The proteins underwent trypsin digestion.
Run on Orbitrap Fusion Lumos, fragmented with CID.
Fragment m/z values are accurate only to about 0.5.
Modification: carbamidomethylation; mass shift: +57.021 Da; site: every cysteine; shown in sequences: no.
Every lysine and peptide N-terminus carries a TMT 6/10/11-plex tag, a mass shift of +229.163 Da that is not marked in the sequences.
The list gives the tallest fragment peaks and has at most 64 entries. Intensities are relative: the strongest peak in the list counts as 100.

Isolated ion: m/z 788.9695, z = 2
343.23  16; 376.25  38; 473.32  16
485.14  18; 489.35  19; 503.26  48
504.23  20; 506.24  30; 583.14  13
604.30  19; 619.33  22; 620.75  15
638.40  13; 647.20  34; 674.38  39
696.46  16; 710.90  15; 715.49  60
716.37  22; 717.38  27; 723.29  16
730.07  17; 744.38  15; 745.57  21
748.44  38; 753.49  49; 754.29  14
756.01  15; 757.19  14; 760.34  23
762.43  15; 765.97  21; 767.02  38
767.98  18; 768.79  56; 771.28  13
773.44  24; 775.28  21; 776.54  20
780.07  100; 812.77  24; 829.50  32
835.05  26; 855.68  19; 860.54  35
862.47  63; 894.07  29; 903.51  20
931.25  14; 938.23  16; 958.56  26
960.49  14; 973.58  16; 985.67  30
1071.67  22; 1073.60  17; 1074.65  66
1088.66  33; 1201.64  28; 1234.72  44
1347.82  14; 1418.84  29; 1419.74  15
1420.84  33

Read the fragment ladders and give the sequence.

With m/z 788.9695 and charge 2+, the precursor has a neutral mass of 1575.924 Da.

Here is the y series, read from the C-terminus and starting from water plus a proton (19.018):
y1 376.25: +357.23 = K(+229.16)
y2 489.35: +113.10 = L/I
y4 715.49: +226.14 = a gap that could be E + P, or L/I + L/I
y5 829.50: +114.01 = N
y6 958.56: +129.06 = E
y7 1071.67: +113.11 = L/I
y8 1234.72: +163.05 = Y
Subtracting the last y ion from MH+: 342.21 = L/I with the terminal +229.16

We read the b series from the N-terminus, starting from a proton (1.007):
b1 343.23: +342.22 = L/I with the terminal +229.16
b2 506.24: +163.01 = Y
b3 619.33: +113.09 = L/I
b4 748.44: +129.11 = E
b5 862.47: +114.03 = N
b7 1088.66: +226.19 = a gap that could be E + P, or L/I + L/I
b8 1201.64: +112.98 = L/I
How far from the last b ion to MH+ minus water? 357.28 = K(+229.16)

What the steps support is LYLEN[gap 226.19]LK; they leave the rest open. L stands for leucine or isoleucine, which have the same mass.

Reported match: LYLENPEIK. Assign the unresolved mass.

The gap of 226.19 is PE, calculated 226.095.
Calculated mass 1575.928 Da; observed 1575.924 Da.

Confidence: very high, 99%
Ion assignments: 780.07 parent-18^2; 862.47 b5; 715.49 y4; 1234.72 y8; 376.25 y1; 748.44 b4; 1088.66 b7; 829.50 y5; 506.24 b2; 1201.64 b8; 958.56 y6; 1071.67 y7; 619.33 b3; 716.37 y4 isotope; 489.35 y2; 343.23 b1